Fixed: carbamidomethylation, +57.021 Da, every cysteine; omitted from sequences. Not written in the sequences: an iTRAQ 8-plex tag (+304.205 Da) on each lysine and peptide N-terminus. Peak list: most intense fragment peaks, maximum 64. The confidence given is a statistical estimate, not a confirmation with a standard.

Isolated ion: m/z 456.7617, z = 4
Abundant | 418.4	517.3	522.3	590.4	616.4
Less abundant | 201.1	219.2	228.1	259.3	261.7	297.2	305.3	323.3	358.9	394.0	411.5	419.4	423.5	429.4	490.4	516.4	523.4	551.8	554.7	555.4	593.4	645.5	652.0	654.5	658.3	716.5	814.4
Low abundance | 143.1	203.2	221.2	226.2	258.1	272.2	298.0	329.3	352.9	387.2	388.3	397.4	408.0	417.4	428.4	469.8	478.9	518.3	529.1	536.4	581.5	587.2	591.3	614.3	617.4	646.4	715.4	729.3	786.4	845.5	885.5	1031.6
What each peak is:
b1	418.4
y9²⁺	590.4
b9²⁺	616.4
y2	522.3
b2	517.3
b4²⁺	358.9
b10²⁺	652.0
y10²⁺	654.5
b3	645.5
y7²⁺	490.4
b8²⁺	551.8
b3²⁺	323.3
y2²⁺	261.7
y8²⁺	554.7
b7²⁺	516.4
y3	593.4
y3²⁺	297.2
b2²⁺	259.3
b1 13C	419.4
y2 13C	523.4
b4	716.5
b5	845.5
b2 13C	518.3
y5²⁺	397.4
b7	1031.6
y1²⁺	226.2
b3 13C	646.4
b6-NH3	885.5
Match: IVQAEGEAEAAK
Estimated confidence: near certain
Calculated monoisotopic mass: 1823.0250 Da
Precursor mass error: -4.0 ppm
Share of listed intensity explained: 73%
Source protein: Prohibitin-2 (Phb2, Q5XIH7)
Stretches of unproven order: G6-E7

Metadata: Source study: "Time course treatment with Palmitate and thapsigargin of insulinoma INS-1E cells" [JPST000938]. Origin (species): Rattus rattus. Sample conditions: material: INS-1E insulinoma cells; strain: INS-1E. Peptides were generated by digestion with trypsin. Acquisition: CID on LTQ Orbitrap Velos. Fragment tolerance: 0.5 m/z.